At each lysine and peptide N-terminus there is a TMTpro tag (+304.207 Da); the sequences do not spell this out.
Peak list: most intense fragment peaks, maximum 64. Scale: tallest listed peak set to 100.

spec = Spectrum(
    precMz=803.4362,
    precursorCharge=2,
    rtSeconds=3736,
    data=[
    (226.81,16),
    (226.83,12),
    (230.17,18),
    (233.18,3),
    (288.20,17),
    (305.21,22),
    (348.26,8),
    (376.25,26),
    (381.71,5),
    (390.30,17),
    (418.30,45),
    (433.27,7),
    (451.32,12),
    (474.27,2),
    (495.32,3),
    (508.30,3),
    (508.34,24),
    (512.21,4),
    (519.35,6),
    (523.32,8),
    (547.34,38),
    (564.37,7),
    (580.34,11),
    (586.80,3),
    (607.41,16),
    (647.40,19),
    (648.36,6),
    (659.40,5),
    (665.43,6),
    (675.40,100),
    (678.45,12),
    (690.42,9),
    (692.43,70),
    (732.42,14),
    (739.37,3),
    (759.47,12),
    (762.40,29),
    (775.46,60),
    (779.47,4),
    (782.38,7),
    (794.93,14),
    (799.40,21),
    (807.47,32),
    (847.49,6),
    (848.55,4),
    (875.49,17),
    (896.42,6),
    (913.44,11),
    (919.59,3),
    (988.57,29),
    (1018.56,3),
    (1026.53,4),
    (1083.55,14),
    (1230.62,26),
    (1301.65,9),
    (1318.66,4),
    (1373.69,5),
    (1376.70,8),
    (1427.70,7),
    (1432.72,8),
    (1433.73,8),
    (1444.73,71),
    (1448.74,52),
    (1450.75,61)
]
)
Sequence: AFGLNPNNGELR (near certain, 99%)
Mods: only the fixed ones; Calculated monoisotopic mass: 1604.8595 Da; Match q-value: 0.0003; From protein: Uncharacterized protein (Bd0075, Q6MRK3); Location: 479-490; Protein's organism: Bdellovibrio bacteriovorus; Precursor neutral mass: 1604.858 Da
Identified fragments:
- 807.47: b(5)+
- 1230.62: y(11)+
- 376.25: b(1)+
- 305.21: cleaved tag
- 799.40: y(7)+
- 288.20: y(2)+
- 1083.55: y(10)+
- 794.93: parent-NH3++
- 913.44: y(8)+
- 580.34: b(3)+
- 1301.65: b(10)-NH3+
- 348.26: a(1)+
- 523.32: b(2)+
- 782.38: y(7)-NH3+
- 896.42: y(8)-NH3+
- 1318.66: b(10)+
- 1026.53: y(9)+
- 779.47: a(5)+
- 512.21: internal PNNGE
- 495.32: a(2)+
- 1018.56: b(7)+
- 474.27: y(4)+

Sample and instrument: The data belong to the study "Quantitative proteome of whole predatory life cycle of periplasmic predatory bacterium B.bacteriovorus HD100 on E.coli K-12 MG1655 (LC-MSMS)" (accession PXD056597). The analysed material came from Bdellovibrio bacteriovorus HD100. Sample conditions: strain: HD100 and K-12 MG1655; material: cell pellet; genotype: wild type; medium: Ca/HEPES buffer. The sample was digested using trypsin. Instrument of acquisition: Orbitrap Fusion Lumos.